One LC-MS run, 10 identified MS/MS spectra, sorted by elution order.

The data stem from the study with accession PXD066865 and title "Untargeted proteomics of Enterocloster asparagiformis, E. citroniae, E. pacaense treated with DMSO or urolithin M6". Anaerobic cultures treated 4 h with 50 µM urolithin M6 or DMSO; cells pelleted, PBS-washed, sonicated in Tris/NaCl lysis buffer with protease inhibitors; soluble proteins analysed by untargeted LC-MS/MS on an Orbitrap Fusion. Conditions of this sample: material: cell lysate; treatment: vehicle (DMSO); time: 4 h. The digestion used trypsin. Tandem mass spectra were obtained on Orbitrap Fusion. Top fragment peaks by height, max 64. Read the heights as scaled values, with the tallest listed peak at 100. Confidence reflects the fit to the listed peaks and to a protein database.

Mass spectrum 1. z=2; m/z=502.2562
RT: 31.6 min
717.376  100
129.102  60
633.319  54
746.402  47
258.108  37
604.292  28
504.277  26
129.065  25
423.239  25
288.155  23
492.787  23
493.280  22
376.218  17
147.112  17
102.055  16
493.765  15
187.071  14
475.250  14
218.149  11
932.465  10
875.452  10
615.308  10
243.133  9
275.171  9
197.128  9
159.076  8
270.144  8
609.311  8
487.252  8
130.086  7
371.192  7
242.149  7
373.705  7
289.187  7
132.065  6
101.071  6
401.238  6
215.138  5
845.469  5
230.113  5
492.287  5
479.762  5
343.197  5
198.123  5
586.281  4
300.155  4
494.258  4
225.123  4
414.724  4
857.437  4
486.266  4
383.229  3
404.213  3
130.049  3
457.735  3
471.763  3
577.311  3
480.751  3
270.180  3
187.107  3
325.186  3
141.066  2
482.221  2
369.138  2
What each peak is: a2 at 101.071, immonium E at 102.055, b2 at 129.065, y1-H2O at 129.102, y1-NH3 at 130.086, y1 at 147.112, y2 at 218.149, a3 at 230.113, b3 at 258.108, y3 at 289.187, GEL internal at 300.155, a4 at 343.197, b4 at 371.192, y7++ at 373.705, y4 at 376.218, y9-H2O++ at 457.735, b5-H2O at 482.221, y5-H2O at 486.266, y5-NH3 at 487.252, y5 at 504.277, y6-H2O at 615.308, y6 at 633.319, y7 at 746.402, y8-H2O at 857.437, y8 at 875.452, y9 at 932.465
Best match: AGELEQSAAK (0.99)
Monoisotopic mass: 1002.4982 Da
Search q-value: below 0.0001

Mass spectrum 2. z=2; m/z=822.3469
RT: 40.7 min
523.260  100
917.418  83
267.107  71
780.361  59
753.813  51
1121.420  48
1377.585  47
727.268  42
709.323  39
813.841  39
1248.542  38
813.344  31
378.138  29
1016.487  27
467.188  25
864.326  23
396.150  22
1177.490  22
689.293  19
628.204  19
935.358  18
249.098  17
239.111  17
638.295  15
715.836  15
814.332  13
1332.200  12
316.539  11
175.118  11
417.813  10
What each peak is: y1 at 175.118, a2 at 239.111, b2-H2O at 249.098, b2 at 267.107, b3-H2O at 378.138, b3 at 396.150, b4 at 467.188, y4 at 523.260, b5 at 628.204, y12++ at 689.293, y6 at 709.323, b6 at 727.268, y13++ at 753.813, y7 at 780.361, prec-H2O++ at 813.344, prec-H2O++ 13C at 813.841, b7 at 864.326, y8 at 917.418, b8 at 935.358, y9 at 1016.487, b10 at 1121.420, y10 at 1177.490, y11 at 1248.542, y12 at 1377.585
Best match: HEEAC[+58.0055]VHAADGYQR (0.90)

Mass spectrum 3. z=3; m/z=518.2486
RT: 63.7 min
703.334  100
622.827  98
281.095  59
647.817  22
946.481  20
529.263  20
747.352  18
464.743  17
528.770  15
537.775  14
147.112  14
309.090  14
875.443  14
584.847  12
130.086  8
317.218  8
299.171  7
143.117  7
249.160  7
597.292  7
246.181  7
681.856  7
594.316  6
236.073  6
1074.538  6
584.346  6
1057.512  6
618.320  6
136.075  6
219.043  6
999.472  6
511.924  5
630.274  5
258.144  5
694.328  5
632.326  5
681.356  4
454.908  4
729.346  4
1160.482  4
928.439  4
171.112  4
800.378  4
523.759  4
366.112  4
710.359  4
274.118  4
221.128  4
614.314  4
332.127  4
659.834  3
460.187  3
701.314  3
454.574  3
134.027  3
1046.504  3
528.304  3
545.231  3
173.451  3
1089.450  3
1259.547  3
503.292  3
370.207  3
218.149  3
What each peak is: y1-NH3 at 130.086, GI-CO internal at 143.117, y1 at 147.112, GI internal at 171.112, C[+58.0055]G internal at 219.043, y2 at 246.181, a2 at 281.095, GIQ internal at 299.171, b2 at 309.090, y3 at 317.218, C[+58.0055]GI internal at 332.127, b3 at 366.112, GIQA internal at 370.207, C[+58.0055]GIQ internal at 460.187, y9-H2O++ at 464.743, y10-H2O++ at 528.770, y10-NH3++ at 529.263, y10++ at 537.775, b10-H2O++ at 545.231, y11++ at 594.316, y6-H2O at 614.314, y12++ at 622.827, y6 at 632.326, y13-H2O++ at 694.328, y13++ at 703.334, y7-H2O at 729.346, y7 at 747.352, y8 at 875.443, y9 at 946.481, y10-NH3 at 1057.512, y10 at 1074.538
Best match: FC[+58.0055]GIQAKDDAEAVK (0.90)

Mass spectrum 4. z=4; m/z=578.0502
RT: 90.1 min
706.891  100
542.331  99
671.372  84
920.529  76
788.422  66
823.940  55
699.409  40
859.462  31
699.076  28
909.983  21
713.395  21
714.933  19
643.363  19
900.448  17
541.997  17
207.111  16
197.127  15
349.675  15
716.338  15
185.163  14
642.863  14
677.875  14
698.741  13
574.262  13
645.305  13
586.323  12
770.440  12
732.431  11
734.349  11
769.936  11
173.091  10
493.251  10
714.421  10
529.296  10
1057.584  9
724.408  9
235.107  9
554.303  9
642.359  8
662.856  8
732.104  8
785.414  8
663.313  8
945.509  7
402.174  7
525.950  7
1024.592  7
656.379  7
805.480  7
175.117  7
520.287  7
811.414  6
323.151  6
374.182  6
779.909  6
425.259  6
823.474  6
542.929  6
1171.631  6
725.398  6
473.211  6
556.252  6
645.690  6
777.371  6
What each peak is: AT internal at 173.091, y1 at 175.117, PV internal at 197.127, SF-CO internal at 207.111, SF internal at 235.107, b5-H2O at 402.174, y3 at 425.259, b6-H2O at 473.211, y9-H2O++ at 520.287, y14+++ at 525.950, y9++ at 529.296, y4 at 554.303, b7-H2O at 574.262, y10++ at 586.323, y11++ at 642.863, y11++ 13C at 643.363, b8-H2O at 645.305, y12-NH3++ at 662.856, b8 at 663.313, y12++ at 671.372, y13++ at 706.891, b9-H2O at 716.338, y6 at 724.408, b9 at 734.349, y14-NH3++ at 779.909, y14++ at 788.422, y7-H2O at 805.480, y7 at 823.474, y15++ at 823.940, y16++ at 859.462, y17++ at 909.983, y8 at 920.529, y18++ at 945.509, y9 at 1057.584, y10 at 1171.631
Best match: AGGSFATAAYAGLNHPVAVEHIR (0.99)
Monoisotopic mass: 2308.1713 Da
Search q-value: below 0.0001

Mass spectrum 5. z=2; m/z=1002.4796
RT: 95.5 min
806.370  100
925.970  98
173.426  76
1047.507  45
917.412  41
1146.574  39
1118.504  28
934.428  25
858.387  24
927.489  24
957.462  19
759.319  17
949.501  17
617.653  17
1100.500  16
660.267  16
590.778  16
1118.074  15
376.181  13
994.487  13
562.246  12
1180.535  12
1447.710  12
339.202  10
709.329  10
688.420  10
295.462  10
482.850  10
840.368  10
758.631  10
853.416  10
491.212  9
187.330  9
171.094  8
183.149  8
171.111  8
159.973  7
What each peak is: b2 at 171.111, IQP internal at 339.202, y3 at 376.181, y4 at 491.212, y5 at 562.246, PFADND internal at 660.267, y6 at 709.329, b7 at 759.319, y7 at 806.370, b8-H2O at 840.368, b8 at 858.387, y16++ at 917.412, y8 at 934.428, b9 at 957.462, y9 at 1047.507, y10 at 1146.574, y13 at 1447.710
Best match: VAEQESDVVIQPFADNDK (0.99)
Monoisotopic mass: 2002.9484 Da
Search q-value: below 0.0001

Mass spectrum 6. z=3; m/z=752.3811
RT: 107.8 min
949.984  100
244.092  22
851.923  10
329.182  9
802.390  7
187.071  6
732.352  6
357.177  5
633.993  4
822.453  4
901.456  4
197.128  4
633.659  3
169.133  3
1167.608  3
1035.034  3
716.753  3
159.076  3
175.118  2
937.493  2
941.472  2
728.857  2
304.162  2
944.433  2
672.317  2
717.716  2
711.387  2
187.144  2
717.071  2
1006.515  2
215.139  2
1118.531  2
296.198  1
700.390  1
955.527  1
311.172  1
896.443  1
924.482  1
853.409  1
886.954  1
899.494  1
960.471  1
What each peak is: a2 at 159.076, PV-CO internal at 169.133, y1 at 175.118, b2 at 187.071, PV internal at 197.128, b3 at 244.092, PVV internal at 296.198, y2 at 304.162, a4 at 329.182, b4 at 357.177, y11++ at 672.317, y12++ at 728.857, y6 at 732.352, y13++ at 802.390, y14++ at 851.923, y15++ at 901.456, y16-NH3++ at 941.472, y8 at 944.433, y16++ at 949.984, y18++ at 1035.034
Best match: DAGIPVVFINREPDVAEEER (0.99)
Monoisotopic mass: 2254.1230 Da
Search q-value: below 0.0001

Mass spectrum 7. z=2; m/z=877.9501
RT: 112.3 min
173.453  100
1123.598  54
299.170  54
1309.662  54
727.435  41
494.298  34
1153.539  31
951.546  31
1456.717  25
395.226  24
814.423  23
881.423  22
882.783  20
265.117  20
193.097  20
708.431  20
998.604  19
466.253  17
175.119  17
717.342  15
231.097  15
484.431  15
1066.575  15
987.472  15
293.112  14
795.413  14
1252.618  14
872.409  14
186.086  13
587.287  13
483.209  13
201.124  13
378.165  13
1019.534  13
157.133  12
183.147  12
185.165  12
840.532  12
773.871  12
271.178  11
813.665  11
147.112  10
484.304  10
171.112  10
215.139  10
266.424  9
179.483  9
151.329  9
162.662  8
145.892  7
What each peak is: y1 at 147.112, b2 at 171.112, a3 at 271.178, b3 at 299.170, y3 at 395.226, y4 at 494.298, y6 at 708.431, y9 at 951.546, y10 at 1066.575, y11 at 1123.598, y12 at 1252.618, y13 at 1309.662, y14 at 1456.717
Best match: LGQFGEGDSGVTIVTFK (0.99)
Monoisotopic mass: 1753.8887 Da
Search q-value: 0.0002

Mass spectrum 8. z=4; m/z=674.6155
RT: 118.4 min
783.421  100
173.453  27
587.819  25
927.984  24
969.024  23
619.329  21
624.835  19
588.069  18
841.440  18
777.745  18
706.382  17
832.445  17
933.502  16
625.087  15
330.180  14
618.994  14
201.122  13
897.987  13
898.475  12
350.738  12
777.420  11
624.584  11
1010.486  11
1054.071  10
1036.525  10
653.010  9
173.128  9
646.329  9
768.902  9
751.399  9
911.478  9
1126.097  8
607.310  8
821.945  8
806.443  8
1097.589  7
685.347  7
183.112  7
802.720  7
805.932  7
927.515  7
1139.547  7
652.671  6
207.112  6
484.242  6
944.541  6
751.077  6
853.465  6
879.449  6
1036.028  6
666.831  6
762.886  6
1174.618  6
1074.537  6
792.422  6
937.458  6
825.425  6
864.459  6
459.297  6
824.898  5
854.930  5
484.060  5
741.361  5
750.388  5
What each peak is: a2 at 173.128, b2-H2O at 183.112, b2 at 201.122, b3-H2O at 330.180, y6++ at 350.738, y4 at 459.297, y23++++ at 587.819, y23++++ 13C at 588.069, y24++++ at 624.584, y24++++ 13C at 624.835, y24++++ 13C2 at 625.087, b7 at 646.329, y22+++ at 751.077, b16++ at 762.886, y23+++ at 783.421, y14++ at 805.932, y24+++ at 832.445, y15++ at 841.440, y16++ at 897.987, y8-NH3 at 927.515, y17++ at 933.502, y8 at 944.541, y18++ at 969.024, y20++ at 1054.071, y21++ at 1097.589, y22++ at 1126.097, y23++ at 1174.618
Best match: ISFPGSGIAALATSHNNLEDIKAQLK (0.99)
Monoisotopic mass: 2694.4341 Da
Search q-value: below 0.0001

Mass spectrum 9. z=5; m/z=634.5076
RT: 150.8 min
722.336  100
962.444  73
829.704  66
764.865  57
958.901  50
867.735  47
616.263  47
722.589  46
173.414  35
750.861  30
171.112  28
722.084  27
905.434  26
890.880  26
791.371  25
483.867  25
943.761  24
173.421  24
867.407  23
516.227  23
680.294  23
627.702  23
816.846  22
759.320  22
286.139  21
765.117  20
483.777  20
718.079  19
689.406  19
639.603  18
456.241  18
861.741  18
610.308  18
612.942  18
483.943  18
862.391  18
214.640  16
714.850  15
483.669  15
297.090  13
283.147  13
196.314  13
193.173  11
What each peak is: b2 at 171.112, y3++ at 214.640, IGD internal at 286.139, b5 at 456.241, y8++ at 516.227, y10++ at 616.263, y16+++ at 639.603, y11++ at 680.294, y13++ at 759.320, y20+++ at 791.371, y14++ at 816.846, y21+++ at 829.704, y22+++ at 867.407, y22+++ 13C at 867.735, y16++ at 958.901, y25+++ at 962.444
Best match: LGIGDLLDEVVKHFDGTQAEEEDDDRPR (0.90)
Monoisotopic mass: 3167.5007 Da
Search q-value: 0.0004

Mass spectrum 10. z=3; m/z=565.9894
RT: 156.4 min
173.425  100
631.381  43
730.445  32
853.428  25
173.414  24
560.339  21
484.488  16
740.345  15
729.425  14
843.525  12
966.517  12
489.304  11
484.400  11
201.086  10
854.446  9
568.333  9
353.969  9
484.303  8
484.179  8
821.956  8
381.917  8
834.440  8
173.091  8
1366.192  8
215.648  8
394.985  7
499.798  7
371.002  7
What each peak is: a2 at 173.091, b2 at 201.086, y5 at 489.304, y6 at 560.339, y7 at 631.381, y8 at 730.445, b7 at 740.345, y9 at 843.525, b8 at 853.428, b9 at 966.517
Best match: AELEPAEILVAAAASLK (0.90)
Monoisotopic mass: 1694.9455 Da
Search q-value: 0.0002